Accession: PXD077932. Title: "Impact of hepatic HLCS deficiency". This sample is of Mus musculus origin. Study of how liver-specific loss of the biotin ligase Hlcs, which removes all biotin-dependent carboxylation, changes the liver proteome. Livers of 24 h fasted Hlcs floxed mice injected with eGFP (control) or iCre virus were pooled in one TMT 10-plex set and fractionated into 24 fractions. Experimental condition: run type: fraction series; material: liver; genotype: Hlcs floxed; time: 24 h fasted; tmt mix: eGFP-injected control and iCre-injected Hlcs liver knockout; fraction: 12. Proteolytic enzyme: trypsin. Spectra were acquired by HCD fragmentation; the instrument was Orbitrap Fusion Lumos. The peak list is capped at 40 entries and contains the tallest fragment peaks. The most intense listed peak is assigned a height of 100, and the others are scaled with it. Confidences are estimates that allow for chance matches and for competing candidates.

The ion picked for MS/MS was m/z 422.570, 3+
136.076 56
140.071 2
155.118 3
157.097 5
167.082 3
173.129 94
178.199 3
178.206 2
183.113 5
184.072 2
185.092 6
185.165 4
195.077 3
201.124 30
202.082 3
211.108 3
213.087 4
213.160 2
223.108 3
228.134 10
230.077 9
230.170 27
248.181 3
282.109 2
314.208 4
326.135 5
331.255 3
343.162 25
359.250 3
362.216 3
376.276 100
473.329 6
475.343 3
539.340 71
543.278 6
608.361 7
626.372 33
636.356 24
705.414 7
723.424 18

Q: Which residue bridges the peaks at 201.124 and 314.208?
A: The gap amounts to 113.084; the matching residue is leucine or isoleucine (L/I) at residue mass 113.084.

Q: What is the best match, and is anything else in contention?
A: TVINDPSYK[TMT6plex] (0.99)

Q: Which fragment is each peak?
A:
376.28	y1
173.13	a2
539.34	y2
136.08	immonium Y
626.37	y3
201.12	b2
230.17	cleaved tag
343.16	int(IND)
723.42	y4
228.13	int(IN)
230.08	int(ND)
608.36	y3-H2O
705.41	y4-H2O
185.09	int(PS)
543.28	b5
157.10	int(PS-CO)
183.11	b2-H2O
185.17	int(VI-CO)
314.21	b3
213.09	int(DP)
359.25	y1-NH3
202.08	int(ND-CO)
167.08	int(PS-H2O)
362.22	y4++
213.16	int(VI)

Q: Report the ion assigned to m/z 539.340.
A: m/z 539.340 represents y2, namely the last 2 residues (YK), charge 1+.